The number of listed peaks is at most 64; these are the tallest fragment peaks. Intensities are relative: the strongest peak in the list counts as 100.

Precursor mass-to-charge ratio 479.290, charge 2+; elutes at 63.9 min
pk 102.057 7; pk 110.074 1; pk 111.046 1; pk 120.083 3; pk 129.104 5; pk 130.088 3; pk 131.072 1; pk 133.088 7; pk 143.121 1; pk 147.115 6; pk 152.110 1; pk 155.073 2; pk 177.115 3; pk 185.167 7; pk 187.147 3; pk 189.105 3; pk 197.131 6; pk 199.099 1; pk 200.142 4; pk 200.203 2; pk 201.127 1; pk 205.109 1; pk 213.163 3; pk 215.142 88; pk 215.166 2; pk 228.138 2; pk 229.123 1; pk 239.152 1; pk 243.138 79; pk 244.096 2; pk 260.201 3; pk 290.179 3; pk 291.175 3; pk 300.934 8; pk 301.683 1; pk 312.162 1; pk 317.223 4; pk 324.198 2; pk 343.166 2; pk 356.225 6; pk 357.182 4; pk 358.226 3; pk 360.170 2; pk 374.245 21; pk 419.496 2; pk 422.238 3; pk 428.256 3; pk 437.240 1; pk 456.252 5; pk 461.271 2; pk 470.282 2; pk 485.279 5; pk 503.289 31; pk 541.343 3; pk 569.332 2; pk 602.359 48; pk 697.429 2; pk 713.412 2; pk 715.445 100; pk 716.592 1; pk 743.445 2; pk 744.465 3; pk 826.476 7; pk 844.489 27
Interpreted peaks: 147.115 -> y1 +K, 260.201 -> y2 +L, 317.223 -> y3 +G, 374.245 -> y4 +G, 503.289 -> y5 +E, 602.359 -> y6 +V, 301.683 -> y6++, 715.445 -> y7 +I, 358.226 -> y7++, 844.489 -> y8 +E, 243.138 -> b2 +LE, 356.225 -> b3 +I, 129.104 -> y1-H2O, 130.088 -> y1-NH3, 485.279 -> y5-H2O, 697.429 -> y7-H2O, 826.476 -> y8-H2O, 215.142 -> a2, 470.282 -> prec-H2O++, 185.167 -> int(IV-CO), 201.127 -> int(VE-CO), 213.163 -> int(IV), 228.138 -> int(GGL), 229.123 -> int(VE), 244.096 -> int(EGG), 343.166 -> int(VEGG), 357.182 -> int(EGGL), 102.057 -> E immonium
Best candidate: LEIVEGGLK
Match confidence: confident, 99%
Could also be: none
PTMs: none; Molecular formula: C43H76N10O14; Intensity explained: 84%; Cleavages seen: 8 of 8; Precursor neutral mass: 956.565 Da; Termini: one end was not made by the enzyme; Order taken from the database: none

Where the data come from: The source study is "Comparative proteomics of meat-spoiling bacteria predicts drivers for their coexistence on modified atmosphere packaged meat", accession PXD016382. Conditions of this sample: material: bacterial cells; medium: meat simulation medium; time: exponential growth phase. Cleaved with trypsin. Mass spectrometer Q Exactive HF-X, fragmentation HCD.